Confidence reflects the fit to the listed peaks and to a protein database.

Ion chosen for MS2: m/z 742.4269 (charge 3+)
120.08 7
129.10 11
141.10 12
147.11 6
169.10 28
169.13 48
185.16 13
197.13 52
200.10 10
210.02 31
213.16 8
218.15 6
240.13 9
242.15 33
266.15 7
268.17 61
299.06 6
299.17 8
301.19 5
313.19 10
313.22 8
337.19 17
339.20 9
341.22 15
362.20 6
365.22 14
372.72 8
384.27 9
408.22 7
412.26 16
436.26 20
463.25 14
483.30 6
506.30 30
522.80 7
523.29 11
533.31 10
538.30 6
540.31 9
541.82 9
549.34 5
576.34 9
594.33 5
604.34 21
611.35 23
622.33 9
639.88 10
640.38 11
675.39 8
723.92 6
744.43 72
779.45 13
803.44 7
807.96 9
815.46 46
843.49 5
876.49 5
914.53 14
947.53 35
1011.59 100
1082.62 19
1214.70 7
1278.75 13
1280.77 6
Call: GALVAQAPAPAPVAPVAPAITSQK
Est. probability: 99%
Modified residues: none; Formula: C101H169N27O29; Theoretical neutral mass: 2224.2580 Da; Error: +0.4 ppm; Explained intensity: 87%; Cleavages seen: 17 of 23
Assignments: [(129.10, "y1-H2O"), (141.10, "internal-AP-CO"), (147.11, "y1"), (169.10, "internal-AP"), (169.13, "internal-PV-CO"), (185.16, "internal-LV-CO"), (197.13, "internal-PV"), (200.10, "internal-AQ"), (213.16, "internal-LV"), (240.13, "internal-APA"), (242.15, "b3"), (266.15, "internal-PAP"), (268.17, "internal-APV"), (299.17, "internal-VAQ"), (313.22, "a4"), (337.19, "internal-APAP"), (339.20, "internal-APVA"), (341.22, "b4"), (362.20, "y3"), (365.22, "internal-PAPV"), (372.72, "y7++"), (412.26, "b5"), (436.26, "internal-PAPVA"), (463.25, "y4"), (506.30, "y10++"), (523.29, "b6-NH3"), (533.31, "y11-NH3++"), (540.31, "b6"), (541.82, "y11++"), (549.34, "internal-PVAPAI"), (576.34, "y5"), (594.33, "b7-NH3"), (611.35, "b7"), (639.88, "y13++"), (640.38, "y13++ 13C"), (675.39, "y14++"), (723.92, "y15++"), (744.43, "y7"), (779.45, "b9"), (807.96, "y17++"), (815.46, "y8"), (843.49, "y18++"), (876.49, "b10"), (914.53, "y9"), (947.53, "b11"), (1011.59, "y10"), (1082.62, "y11"), (1214.70, "b14"), (1278.75, "y13")]

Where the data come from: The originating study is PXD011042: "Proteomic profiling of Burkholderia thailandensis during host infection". The study's record names Homo sapiens and Burkholderia thailandensis. Sample conditions: extract: total lysate (input); fraction: gel band 9. The proteins underwent trypsin digestion. Instrument of acquisition: Q Exactive.